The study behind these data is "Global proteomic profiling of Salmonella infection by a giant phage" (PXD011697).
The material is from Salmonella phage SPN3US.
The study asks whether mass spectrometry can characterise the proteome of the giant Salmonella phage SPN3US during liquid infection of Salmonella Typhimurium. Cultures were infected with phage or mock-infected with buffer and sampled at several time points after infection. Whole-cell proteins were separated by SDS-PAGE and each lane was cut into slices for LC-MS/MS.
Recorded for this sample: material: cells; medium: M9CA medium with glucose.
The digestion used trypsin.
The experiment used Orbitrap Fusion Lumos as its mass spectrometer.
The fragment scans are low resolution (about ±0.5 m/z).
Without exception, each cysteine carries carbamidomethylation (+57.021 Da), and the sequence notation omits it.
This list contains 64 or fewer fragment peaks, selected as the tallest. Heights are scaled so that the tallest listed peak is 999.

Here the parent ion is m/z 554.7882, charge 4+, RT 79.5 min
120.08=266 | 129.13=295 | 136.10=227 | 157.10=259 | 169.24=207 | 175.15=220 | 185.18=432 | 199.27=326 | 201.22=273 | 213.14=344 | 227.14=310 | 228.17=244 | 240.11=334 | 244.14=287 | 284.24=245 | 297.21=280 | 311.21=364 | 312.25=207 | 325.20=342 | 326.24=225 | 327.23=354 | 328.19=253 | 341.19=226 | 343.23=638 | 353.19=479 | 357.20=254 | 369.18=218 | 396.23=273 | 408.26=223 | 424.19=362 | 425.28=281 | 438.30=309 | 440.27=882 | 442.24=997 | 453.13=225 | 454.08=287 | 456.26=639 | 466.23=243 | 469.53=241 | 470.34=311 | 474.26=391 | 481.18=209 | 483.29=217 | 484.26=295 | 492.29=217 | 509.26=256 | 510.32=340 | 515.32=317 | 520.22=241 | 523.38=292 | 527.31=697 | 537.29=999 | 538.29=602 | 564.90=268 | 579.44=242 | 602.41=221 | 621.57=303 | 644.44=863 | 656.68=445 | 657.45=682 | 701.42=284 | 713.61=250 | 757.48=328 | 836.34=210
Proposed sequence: M[Oxidation]YGLPAAAIAIW[Trp->Kynurenin]HSAKPENR
Chance of being right: 40%
Precursor neutral mass: 2215.124 Da
Assigned peaks:
120.08 → a1
136.10 → immonium Y
157.10 → y1-H2O
175.15 → y1
311.21 → b2
438.30 → y11^3
481.18 → b4
515.32 → y4
564.90 → y9^2
579.44 → y16^3
621.57 → y10^2
656.68 → y11^2
713.61 → y12^2